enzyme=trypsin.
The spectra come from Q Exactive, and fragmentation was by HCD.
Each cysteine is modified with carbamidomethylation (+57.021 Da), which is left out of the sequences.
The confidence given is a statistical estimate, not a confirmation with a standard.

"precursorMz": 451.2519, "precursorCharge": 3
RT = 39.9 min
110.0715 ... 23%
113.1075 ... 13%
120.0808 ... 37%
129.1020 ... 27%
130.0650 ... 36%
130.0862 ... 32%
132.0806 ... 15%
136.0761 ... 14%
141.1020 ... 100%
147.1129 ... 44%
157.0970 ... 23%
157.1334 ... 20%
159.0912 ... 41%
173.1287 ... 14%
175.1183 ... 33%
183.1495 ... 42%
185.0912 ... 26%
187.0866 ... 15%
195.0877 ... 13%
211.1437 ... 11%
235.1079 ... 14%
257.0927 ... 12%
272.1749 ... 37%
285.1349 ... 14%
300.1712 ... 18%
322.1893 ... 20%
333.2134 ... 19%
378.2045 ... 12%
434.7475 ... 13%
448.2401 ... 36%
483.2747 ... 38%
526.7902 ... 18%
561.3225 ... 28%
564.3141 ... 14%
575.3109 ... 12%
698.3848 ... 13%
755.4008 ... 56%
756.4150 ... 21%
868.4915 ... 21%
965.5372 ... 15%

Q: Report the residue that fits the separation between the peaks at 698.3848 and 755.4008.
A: Delta = 57.0160; match: glycine (G) (residue mass 57.0215).

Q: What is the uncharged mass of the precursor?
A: 1350.734 Da, which is the difference m/z − 1.00728 multiplied by 3.

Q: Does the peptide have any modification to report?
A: Yes, the peptide has deamidation on N9.

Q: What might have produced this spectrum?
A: IWSPIGHLN(deam)SVK, 99%

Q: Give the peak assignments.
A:
| m/z | ion |
|---|---|
| 110.0715 | immonium H |
| 129.1020 | y1-H2O |
| 130.0862 | y1-NH3 |
| 147.1129 | y1 |
| 157.0970 | SP-CO internal |
| 159.0912 | immonium W |
| 183.1495 | PI-CO internal |
| 185.0912 | SP internal |
| 195.0877 | GH internal |
| 211.1437 | PI internal |
| 272.1749 | a2 |
| 300.1712 | b2 |
| 333.2134 | y3 |
| 378.2045 | y7 2+ |
| 434.7475 | y8 2+ |
| 448.2401 | y4 |
| 483.2747 | y9 2+ |
| 526.7902 | y10 2+ |
| 561.3225 | y5 |
| 698.3848 | y6 |
| 755.4008 | y7 |
| 868.4915 | y8 |
| 965.5372 | y9 |

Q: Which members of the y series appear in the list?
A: y1, y3, y4, y5, y6, y7, y8, y9 and y10.